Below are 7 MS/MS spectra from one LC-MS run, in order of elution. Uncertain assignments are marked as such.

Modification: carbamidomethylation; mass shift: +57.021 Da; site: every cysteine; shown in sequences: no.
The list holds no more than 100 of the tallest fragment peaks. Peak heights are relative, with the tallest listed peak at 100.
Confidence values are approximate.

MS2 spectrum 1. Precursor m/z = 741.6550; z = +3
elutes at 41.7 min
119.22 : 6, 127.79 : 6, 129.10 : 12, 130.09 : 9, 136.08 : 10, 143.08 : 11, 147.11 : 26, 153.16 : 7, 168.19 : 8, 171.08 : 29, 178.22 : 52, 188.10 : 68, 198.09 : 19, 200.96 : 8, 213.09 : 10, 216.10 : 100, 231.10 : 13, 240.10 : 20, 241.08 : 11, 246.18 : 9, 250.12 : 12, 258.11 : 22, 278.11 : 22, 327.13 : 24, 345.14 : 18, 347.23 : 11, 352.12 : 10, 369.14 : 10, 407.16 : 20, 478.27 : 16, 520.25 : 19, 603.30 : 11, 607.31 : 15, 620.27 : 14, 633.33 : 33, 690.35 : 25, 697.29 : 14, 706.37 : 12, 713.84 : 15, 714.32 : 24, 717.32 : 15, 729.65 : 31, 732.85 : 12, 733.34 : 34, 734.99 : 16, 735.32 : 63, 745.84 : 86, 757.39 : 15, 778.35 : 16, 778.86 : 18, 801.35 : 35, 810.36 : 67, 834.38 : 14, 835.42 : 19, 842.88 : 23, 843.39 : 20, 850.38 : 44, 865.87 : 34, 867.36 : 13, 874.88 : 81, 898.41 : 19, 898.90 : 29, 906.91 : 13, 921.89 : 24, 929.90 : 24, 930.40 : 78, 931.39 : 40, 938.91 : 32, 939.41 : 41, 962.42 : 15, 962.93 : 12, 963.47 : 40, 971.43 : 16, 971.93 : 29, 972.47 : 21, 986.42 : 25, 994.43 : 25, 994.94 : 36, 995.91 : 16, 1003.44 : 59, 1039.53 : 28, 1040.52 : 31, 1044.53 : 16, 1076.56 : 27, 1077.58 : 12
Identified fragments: [(129.10, "y1-H2O"), (130.09, "y1-NH3"), (147.11, "y1"), (188.10, "a2"), (198.09, "b2-H2O"), (213.09, "TE-H2O internal"), (216.10, "b2"), (231.10, "TE internal"), (240.10, "EQ-H2O internal"), (246.18, "y2"), (258.11, "EQ internal"), (327.13, "b3-H2O"), (345.14, "b3"), (347.23, "y3"), (478.27, "y4"), (607.31, "y5"), (706.37, "y6"), (717.32, "y12++"), (734.99, "precursor-H2O+++"), (735.32, "precursor-NH3+++"), (745.84, "y13++"), (801.35, "y14-H2O++"), (810.36, "y14++"), (835.42, "y7"), (842.88, "y15-CH4SO++"), (865.87, "y15-H2O++"), (874.88, "y15++"), (906.91, "y16-CH4SO++"), (929.90, "y16-H2O++"), (930.40, "y16-NH3++"), (938.91, "y16++"), (939.41, "y16++ isotope"), (971.43, "y17-CH4SO++"), (971.93, "y17-CH4SO++ isotope"), (972.47, "y8"), (994.43, "y17-H2O++"), (994.94, "y17-H2O++ isotope"), (1003.44, "y17++")]
Rank 1: NTEQEEGNEM(ox)AHEVEMTVK at M+2 - very high, 99%

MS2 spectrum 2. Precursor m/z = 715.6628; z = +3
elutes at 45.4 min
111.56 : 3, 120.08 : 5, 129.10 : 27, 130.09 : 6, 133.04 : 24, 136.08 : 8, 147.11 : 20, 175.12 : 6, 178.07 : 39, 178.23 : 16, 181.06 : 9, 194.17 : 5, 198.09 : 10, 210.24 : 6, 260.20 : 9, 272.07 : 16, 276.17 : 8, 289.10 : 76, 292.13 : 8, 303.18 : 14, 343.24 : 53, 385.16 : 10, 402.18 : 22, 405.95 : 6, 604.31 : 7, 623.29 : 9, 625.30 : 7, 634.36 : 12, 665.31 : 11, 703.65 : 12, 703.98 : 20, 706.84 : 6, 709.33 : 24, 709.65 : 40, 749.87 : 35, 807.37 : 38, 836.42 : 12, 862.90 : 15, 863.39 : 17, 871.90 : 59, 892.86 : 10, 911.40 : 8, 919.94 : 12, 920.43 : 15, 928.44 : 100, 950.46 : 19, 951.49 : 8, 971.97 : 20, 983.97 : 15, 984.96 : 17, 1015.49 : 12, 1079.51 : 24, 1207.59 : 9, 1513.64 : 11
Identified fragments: [(120.08, "imm(F)"), (129.10, "y1-H2O"), (130.09, "y1-NH3"), (133.04, "a1"), (136.08, "imm(Y)"), (147.11, "y1"), (272.07, "b2-NH3"), (276.17, "FK internal"), (289.10, "b2"), (292.13, "YQ internal"), (343.24, "y3"), (385.16, "b3-NH3"), (402.18, "b3"), (604.31, "y10++"), (634.36, "y5"), (709.33, "precursor-H2O+++"), (709.65, "precursor-NH3+++"), (749.87, "y13++"), (807.37, "y14++"), (836.42, "y7"), (862.90, "y15-H2O++"), (863.39, "y15-NH3++"), (871.90, "y15++"), (892.86, "b15-NH3++"), (919.94, "y16-NH3++"), (928.44, "y16++"), (950.46, "y8"), (983.97, "y17-NH3++"), (1079.51, "y9"), (1207.59, "y10")]
Rank 1: CQLEN(deam)GSFKENSDYQPVK at M+1 - high, 90%

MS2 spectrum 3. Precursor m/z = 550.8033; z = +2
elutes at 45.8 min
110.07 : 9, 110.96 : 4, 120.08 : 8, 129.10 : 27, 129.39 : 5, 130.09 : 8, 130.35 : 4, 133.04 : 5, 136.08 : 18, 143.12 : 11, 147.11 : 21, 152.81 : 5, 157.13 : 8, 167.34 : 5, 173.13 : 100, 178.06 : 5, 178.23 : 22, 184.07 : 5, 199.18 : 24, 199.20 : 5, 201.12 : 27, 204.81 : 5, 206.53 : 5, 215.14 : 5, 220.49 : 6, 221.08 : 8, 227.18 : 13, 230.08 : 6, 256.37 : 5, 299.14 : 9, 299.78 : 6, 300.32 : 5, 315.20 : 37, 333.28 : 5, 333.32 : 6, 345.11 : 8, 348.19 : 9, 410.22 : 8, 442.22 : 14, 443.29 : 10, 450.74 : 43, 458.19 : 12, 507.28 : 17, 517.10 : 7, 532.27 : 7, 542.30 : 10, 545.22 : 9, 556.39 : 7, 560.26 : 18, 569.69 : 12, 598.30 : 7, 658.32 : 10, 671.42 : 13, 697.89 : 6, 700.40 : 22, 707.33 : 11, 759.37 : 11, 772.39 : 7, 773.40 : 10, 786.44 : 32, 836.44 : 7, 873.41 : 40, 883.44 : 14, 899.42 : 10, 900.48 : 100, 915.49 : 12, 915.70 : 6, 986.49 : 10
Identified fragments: [(129.10, "y1-H2O"), (130.09, "y1-NH3"), (147.11, "y1"), (173.13, "a2"), (201.12, "b2"), (230.08, "ND internal"), (315.20, "y3"), (345.11, "NDD internal"), (443.29, "y4"), (450.74, "y8++"), (458.19, "LNDD internal"), (507.28, "y9++"), (545.22, "b5"), (556.39, "y5"), (671.42, "y6"), (786.44, "y7"), (883.44, "b8"), (900.48, "y8")]
Rank 1: SLNDDLKPAK - very high, 99%

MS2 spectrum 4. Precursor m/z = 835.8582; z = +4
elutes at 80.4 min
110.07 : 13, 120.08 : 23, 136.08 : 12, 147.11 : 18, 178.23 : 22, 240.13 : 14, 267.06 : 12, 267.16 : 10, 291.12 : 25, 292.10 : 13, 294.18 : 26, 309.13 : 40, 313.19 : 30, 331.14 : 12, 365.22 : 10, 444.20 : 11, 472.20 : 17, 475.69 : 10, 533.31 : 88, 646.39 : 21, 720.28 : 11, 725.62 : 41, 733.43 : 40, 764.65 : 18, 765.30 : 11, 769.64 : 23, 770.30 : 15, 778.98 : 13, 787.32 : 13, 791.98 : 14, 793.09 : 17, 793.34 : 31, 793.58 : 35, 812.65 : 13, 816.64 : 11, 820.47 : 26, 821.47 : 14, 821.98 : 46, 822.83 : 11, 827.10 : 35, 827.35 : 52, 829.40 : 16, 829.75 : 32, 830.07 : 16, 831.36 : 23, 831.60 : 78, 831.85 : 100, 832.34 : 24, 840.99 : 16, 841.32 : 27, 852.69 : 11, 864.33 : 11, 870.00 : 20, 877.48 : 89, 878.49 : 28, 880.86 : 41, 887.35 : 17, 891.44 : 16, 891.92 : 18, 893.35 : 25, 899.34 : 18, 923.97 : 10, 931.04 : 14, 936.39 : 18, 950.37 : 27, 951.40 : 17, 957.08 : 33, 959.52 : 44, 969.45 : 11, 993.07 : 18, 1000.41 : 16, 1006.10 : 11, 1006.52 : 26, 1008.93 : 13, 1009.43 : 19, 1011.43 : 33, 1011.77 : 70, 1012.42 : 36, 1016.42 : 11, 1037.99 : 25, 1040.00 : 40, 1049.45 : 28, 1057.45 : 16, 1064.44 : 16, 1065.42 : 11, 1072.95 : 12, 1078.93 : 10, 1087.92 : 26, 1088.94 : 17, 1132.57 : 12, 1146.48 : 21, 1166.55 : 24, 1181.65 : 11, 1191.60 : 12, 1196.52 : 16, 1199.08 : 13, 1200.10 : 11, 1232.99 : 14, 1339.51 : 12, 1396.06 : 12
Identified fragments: [(110.07, "imm(H)"), (120.08, "imm(F)"), (136.08, "imm(Y)"), (147.11, "y1"), (240.13, "PAA internal"), (267.16, "y5++"), (291.12, "b3-H2O"), (292.10, "b3-NH3"), (294.18, "y2"), (309.13, "b3"), (365.22, "y3"), (444.20, "a4"), (472.20, "b4"), (475.69, "b7++"), (533.31, "y5"), (646.39, "y6"), (733.43, "y7"), (770.30, "b6-NH3"), (787.32, "b6"), (793.09, "y26++++"), (793.34, "y26++++ isotope"), (793.58, "y26++++ 2nd isotope"), (831.36, "precursor-H2O++++"), (831.60, "precursor-NH3++++"), (831.85, "precursor-NH3++++ isotope"), (832.34, "y15++"), (877.48, "y9"), (880.86, "y16++"), (936.39, "y17-NH3++"), (950.37, "b7"), (1000.41, "y18-NH3++"), (1006.52, "y10"), (1008.93, "y18++"), (1009.43, "y18++ isotope"), (1011.43, "b16++"), (1049.45, "b8"), (1064.44, "y19-NH3++"), (1072.95, "y19++"), (1078.93, "b17-H2O++"), (1087.92, "b17++"), (1146.48, "y20++"), (1166.55, "y11"), (1196.52, "b9"), (1339.51, "b22-NH3++"), (1396.06, "b23-NH3++")]
Rank 1: GNHYWEYVFQQQPSQEDCEGSSLPAAFK + a calcium ion in place of two protons (+37.947 Da) (site open) - high, 90%

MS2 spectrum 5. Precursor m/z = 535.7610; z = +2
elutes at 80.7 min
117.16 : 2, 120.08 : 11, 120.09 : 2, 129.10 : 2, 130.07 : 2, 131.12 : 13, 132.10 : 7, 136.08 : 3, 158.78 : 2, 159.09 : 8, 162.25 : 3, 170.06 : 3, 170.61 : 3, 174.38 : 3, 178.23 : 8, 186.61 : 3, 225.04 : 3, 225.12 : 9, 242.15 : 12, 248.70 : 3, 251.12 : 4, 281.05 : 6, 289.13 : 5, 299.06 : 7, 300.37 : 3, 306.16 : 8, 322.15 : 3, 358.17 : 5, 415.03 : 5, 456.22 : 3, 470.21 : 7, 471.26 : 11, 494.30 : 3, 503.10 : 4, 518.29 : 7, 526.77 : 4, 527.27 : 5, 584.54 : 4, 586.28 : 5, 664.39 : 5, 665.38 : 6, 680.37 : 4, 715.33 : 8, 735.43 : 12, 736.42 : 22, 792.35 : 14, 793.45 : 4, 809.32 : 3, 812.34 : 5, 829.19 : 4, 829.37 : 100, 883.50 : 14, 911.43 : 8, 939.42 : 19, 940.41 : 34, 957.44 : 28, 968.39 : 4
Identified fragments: -
Rank 1: no reliable match

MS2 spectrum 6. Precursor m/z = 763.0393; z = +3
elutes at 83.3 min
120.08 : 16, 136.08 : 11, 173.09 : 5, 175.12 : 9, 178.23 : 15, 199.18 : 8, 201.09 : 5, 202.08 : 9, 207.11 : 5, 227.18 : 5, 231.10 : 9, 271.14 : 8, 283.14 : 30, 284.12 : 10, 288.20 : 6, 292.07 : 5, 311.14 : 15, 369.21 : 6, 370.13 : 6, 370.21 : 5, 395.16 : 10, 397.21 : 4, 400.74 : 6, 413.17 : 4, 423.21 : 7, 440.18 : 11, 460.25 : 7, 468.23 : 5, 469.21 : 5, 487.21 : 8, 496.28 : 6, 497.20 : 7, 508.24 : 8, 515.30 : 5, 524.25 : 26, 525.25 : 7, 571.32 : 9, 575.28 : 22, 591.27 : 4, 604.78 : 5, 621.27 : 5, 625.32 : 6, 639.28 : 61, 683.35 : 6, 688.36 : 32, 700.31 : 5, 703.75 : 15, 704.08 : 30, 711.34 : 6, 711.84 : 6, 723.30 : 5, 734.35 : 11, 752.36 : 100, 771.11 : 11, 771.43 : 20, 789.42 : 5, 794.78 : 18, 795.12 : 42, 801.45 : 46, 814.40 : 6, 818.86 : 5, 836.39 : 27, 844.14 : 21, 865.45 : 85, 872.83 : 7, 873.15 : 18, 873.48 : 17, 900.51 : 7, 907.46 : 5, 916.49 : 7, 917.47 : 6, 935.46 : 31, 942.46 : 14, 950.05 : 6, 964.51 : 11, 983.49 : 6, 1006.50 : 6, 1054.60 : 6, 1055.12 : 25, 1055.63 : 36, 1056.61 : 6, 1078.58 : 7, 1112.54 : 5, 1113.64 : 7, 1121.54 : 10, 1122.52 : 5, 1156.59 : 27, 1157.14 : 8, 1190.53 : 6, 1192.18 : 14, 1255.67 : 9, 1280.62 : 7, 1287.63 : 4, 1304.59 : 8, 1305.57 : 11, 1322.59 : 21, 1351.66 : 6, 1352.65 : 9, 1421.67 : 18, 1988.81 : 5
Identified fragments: [(120.08, "imm(F)"), (136.08, "imm(Y)"), (175.12, "y1"), (199.18, "IL-CO internal"), (202.08, "SN internal"), (227.18, "IL internal"), (283.14, "a2"), (284.12, "EGP internal"), (311.14, "b2"), (397.21, "GPEL internal"), (413.17, "EGPE internal"), (423.21, "y3"), (440.18, "b3"), (460.25, "y4-CH4SO"), (469.21, "a4"), (497.20, "b4"), (524.25, "y4"), (575.28, "y5-CH4SO"), (621.27, "y5-H2O"), (625.32, "PELVAD internal"), (639.28, "y5"), (688.36, "y6-CH4SO"), (723.30, "b6"), (734.35, "y6-H2O"), (752.36, "y6"), (801.45, "y7-CH4SO"), (836.39, "b7"), (865.45, "y7"), (900.51, "y8-CH4SO"), (907.46, "a8"), (935.46, "b8"), (964.51, "y8"), (1006.50, "b9"), (1280.62, "y11"), (1304.59, "b12-H2O"), (1305.57, "b12-NH3"), (1322.59, "b12"), (1351.66, "y12"), (1421.67, "b13")]
Rank 1: FYEGPELVADSNVILDTTM(ox)R at M+1 - very high, 99%

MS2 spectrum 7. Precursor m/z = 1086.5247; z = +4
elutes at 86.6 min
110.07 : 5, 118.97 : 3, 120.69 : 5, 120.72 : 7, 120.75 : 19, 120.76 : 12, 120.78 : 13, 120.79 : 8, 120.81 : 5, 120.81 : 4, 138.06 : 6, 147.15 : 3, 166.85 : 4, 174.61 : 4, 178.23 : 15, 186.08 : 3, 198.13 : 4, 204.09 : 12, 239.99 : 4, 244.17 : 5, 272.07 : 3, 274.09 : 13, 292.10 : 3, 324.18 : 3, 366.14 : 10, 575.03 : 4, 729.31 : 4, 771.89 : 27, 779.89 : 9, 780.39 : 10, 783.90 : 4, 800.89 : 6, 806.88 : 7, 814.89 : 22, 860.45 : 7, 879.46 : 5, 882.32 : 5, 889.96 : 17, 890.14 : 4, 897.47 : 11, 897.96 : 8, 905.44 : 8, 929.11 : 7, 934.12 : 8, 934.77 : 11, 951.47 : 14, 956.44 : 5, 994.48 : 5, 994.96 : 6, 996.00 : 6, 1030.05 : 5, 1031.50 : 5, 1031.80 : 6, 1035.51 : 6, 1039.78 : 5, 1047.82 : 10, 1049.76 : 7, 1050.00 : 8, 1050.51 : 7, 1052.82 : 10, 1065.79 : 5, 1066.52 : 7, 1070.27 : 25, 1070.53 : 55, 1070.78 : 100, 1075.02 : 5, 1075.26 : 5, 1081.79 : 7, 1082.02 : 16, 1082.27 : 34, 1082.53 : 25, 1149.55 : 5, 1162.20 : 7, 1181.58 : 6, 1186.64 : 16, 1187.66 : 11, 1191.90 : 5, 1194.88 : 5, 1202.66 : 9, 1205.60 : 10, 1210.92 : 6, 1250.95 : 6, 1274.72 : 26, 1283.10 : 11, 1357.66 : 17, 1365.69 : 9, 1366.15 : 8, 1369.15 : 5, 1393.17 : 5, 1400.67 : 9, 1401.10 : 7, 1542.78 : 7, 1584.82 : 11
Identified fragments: -
Rank 1: unknown

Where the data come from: Proteins were digested with trypsin. Spectra were acquired by HCD fragmentation; the instrument was Orbitrap Fusion Lumos.